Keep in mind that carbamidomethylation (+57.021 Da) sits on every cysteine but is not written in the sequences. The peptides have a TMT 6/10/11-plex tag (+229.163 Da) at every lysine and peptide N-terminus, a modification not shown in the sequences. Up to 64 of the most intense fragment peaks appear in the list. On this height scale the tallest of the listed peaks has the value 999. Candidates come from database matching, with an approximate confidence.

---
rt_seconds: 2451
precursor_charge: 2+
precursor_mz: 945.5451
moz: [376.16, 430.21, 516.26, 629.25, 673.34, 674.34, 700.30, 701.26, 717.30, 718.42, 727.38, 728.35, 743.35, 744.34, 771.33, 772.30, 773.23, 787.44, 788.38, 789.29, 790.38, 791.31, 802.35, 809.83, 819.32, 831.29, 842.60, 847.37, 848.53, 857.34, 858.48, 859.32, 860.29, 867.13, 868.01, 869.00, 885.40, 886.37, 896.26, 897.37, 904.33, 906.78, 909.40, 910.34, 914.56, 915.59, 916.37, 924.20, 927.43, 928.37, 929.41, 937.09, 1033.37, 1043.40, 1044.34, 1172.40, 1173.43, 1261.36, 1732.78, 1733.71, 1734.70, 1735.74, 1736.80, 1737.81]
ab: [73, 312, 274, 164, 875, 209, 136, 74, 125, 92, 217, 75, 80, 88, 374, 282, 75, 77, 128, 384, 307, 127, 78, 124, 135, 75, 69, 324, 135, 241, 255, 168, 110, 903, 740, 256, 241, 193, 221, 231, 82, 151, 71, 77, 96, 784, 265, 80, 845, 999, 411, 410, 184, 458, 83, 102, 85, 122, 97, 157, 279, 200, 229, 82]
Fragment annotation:
629.25  y3+
743.35  y4+
857.34  y5+
1043.40  y7+
1172.40  y8+
847.37  b3+
904.33  b4+
1033.37  b5+
1261.36  b7+
809.83  b8++
858.48  b9++
700.30  b2-H2O+
819.32  a3+
848.53  b3+ 13C
1044.34  y7+ 13C
1173.43  y8+ 13C
Candidate: MKEGENNKPR (prob. 99%)
PTMs: only the fixed ones; Molecular formula: C72[13C]12H143N20[15N]3O23S; Monoisotopic mass: 1889.0762 Da

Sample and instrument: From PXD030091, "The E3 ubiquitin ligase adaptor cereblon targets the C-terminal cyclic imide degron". The study's record names Homo sapiens and Bos taurus. Digest: trypsin. For these measurements the instrument was Orbitrap Fusion Lumos and fragmentation was done by CID. Expect fragment mass errors of up to 0.5 m/z.